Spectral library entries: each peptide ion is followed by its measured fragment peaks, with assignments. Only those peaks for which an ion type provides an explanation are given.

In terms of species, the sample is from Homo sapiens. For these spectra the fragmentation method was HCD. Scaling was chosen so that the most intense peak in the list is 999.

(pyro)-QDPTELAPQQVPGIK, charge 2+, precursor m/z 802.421
peak 129.103 55 (y1-H2O)
peak 130.087 32 (y1-NH3)
peak 147.113 65 (y1)
peak 155.082 37 (internal PG)
peak 171.113 42 (internal GI)
peak 181.098 89 (internal PT-H2O)
peak 199.108 39 (internal PT)
peak 213.088 26 (internal DP)
peak 226.119 68 (internal PQ)
peak 260.197 20 (y2)
peak 268.166 36 (internal PGI)
peak 310.141 127 (internal PTE-H2O)
peak 317.220 27 (y3)
peak 324.120 73 (b3)
peak 328.151 133 (internal PTE)
peak 354.178 174 (internal PQQ)
peak 407.157 450 (b4-H2O)
peak 414.272 776 (y4)
peak 425.167 173 (b4)
peak 425.214 20 (internal APQQ)
peak 433.759 59 (y8^2)
peak 441.236 84 (internal PTEL)
peak 453.247 240 (internal PQQV)
peak 512.275 41 (internal PTELA)
peak 513.342 73 (y5)
peak 526.214 21 (a5)
peak 536.200 633 (b5-H2O)
peak 554.211 371 (b5)
peak 641.402 44 (y6)
peak 649.281 60 (b6-H2O)
peak 667.295 209 (b6)
peak 738.328 57 (b7)
peak 866.512 999 (y8)
peak 937.550 430 (y9)
peak 1050.634 179 (y10)
Confidence in the match: 0.99

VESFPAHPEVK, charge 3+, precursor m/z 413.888
peak 110.073 328 (immonium H)
peak 120.082 645 (immonium F)
peak 129.103 156 (y1-H2O)
peak 130.088 43 (y1-NH3)
peak 141.104 52 (internal PA-CO)
peak 147.114 110 (y1)
peak 169.098 63 (internal PA)
peak 201.125 821 (a2)
peak 227.104 122 (internal PE)
peak 229.120 278 (b2)
peak 246.183 306 (y2)
peak 305.175 66 (y5^2)
peak 306.159 279 (internal PAH)
peak 326.172 64 (internal PEV)
peak 389.220 926 (y7^2)
peak 462.752 75 (y8^2)
peak 472.280 918 (y4)
peak 532.255 122 (internal PAHPE)
peak 609.340 137 (y5)
peak 631.328 86 (internal PAHPEV)
peak 777.429 999 (y7)
Confidence in the match: 0.99